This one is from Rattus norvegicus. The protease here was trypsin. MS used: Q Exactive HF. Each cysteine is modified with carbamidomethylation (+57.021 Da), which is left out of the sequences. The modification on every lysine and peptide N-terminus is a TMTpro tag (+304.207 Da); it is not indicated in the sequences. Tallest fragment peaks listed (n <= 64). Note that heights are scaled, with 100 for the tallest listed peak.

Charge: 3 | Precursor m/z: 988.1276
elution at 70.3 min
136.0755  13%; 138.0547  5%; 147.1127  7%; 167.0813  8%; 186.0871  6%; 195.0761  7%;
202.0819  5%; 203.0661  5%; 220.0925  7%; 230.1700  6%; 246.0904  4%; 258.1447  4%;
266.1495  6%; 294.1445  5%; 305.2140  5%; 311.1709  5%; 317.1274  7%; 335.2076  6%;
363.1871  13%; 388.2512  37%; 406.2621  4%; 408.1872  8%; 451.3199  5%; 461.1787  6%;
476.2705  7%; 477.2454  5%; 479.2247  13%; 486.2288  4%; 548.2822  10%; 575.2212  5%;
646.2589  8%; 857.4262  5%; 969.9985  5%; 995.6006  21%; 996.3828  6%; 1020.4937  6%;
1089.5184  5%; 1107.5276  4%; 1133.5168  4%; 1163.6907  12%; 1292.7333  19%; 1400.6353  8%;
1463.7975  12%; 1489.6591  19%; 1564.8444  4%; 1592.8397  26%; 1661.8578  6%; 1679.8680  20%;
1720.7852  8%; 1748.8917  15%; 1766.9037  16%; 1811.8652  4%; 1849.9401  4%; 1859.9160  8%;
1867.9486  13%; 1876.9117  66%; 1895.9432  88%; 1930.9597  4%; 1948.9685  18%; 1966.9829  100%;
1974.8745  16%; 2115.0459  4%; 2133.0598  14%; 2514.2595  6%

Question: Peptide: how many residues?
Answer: It has 22 residues.

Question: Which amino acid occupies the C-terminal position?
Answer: S (serine).

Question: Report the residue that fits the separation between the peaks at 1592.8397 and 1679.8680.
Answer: Gap 87.0283: serine (S), residue mass 87.0320.

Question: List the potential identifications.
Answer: EKEPAEGNESSEAPS[Phospho]PVNAMNS
Posterior probability: 0.99

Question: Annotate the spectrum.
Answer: y2 at 220.0925 | y9 at 996.3828 | b3 at 995.6006 | b5 at 1163.6907 | b6 at 1292.7333 | b8 at 1463.7975 | b9 at 1592.8397 | b10 at 1679.8680 | b11 at 1766.9037 | b12 at 1895.9432 | b13 at 1966.9829 | y2-H2O at 202.0819 | y2-NH3 at 203.0661 | b10-H2O at 1661.8578 | b11-H2O at 1748.8917 | b13-H2O at 1948.9685 | b15-H3PO4 at 2133.0598 | b19-H3PO4 at 2514.2595 | a1 at 406.2621 | a9 at 1564.8444 | a12 at 1867.9486 | internal-NA at 186.0871 | internal-MN at 246.0904 | internal-PVN at 311.1709 | internal-NAM at 317.1274 | internal-PS[Phospho]PV at 461.1787 | internal-PS[Phospho]PVN at 575.2212 | internal-PS[Phospho]PVNA at 646.2589 | cleaved tag at 305.2140

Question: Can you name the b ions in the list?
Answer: b3, b5, b6, b8, b9, b10, b11, b12 and b13.

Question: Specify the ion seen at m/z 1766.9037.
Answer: m/z 1766.9037 is labelled b11, which refers to the first 11 residues (EKEPAEGNESS), charge 1+.

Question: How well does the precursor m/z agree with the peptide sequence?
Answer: The calculated m/z is 988.1259, so the error is +1.7 ppm.